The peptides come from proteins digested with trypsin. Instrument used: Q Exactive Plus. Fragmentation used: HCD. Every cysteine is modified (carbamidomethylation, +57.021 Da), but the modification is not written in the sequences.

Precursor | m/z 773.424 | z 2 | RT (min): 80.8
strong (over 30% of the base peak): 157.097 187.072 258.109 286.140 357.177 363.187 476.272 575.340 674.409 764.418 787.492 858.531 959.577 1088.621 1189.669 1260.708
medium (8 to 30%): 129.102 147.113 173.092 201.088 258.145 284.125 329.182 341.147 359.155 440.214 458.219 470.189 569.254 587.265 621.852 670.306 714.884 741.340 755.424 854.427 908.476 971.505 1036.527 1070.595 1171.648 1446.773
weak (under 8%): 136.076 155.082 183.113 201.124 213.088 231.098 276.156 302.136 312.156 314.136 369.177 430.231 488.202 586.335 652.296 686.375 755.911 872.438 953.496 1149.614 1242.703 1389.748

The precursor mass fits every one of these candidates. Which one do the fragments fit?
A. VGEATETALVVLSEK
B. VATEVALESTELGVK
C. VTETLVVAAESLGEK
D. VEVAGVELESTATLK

VGEATETALVVLSEK, candidate A. Matched b and y ions per candidate: 20 for A, 2 for B, 4 for C and 2 for D.

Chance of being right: 0.99
Assignments:
ion	m/z
y1	147.11
y2	276.16
y3	363.19
y4	476.27
y5	575.34
y6	674.41
y7	787.49
y8	858.53
y9	959.58
y10	1088.62
y11	1189.67
y12	1260.71
y13	1389.75
y14	1446.77
b2	157.10
b3	286.14
b4	357.18
b6	587.27
b9	872.44
b10	971.51
y11-H2O	1171.65
y11-H2O^2+	586.34
y12-H2O	1242.70
y12-H2O^2+	621.85
y13-H2O^2+	686.38
y14-H2O^2+	714.88
b5-H2O	440.21
b6-H2O	569.25
b7-H2O	670.31
b8-H2O	741.34
b9-H2O	854.43
b10-H2O	953.50
a2	129.10
a3	258.15
a4	329.18
precursor-H2O^2+	764.42
int. AT-H2O	155.08
int. AT	173.09
int. LS-H2O	183.11
int. GE	187.07
int. EA	201.09
int. LS	201.12
int. TE-H2O	213.09
int. TE	231.10
int. GEA	258.11
int. EAT-H2O	284.13
int. EAT	302.14
int. GEAT	359.16